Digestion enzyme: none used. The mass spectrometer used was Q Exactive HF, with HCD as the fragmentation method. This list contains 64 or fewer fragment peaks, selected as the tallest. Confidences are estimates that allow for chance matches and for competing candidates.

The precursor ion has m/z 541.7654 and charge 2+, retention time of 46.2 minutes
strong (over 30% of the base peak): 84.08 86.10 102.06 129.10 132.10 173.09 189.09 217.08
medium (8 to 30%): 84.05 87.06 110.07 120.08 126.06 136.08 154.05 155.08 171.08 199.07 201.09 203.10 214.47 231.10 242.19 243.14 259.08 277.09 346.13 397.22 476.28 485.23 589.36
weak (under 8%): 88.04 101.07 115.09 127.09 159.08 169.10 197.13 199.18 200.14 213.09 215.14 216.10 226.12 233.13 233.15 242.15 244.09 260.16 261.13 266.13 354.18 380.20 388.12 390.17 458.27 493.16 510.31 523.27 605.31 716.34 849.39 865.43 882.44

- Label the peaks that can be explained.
  132.10 y1 | 260.16 y2 | 397.22 y3 | 510.31 y4 | 882.44 y7 | 201.09 b2 | 242.15 y2-18 | 243.14 y2-17 | 380.20 y3-17 | 173.09 a2 | 84.05 E-18 immonium | 86.10 L/I immonium | 87.06 N immonium | 101.07 Q immonium | 102.06 E immonium | 110.07 H immonium

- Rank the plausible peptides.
  AENEELHQL
Reliability: firm
Could also be: -

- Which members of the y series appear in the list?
  y1, y2, y3, y4 and y7.

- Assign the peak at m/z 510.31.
  Assignment for m/z 510.31: y4, i.e. the last 4 residues (LHQL), charge 1+.

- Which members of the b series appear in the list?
  b2.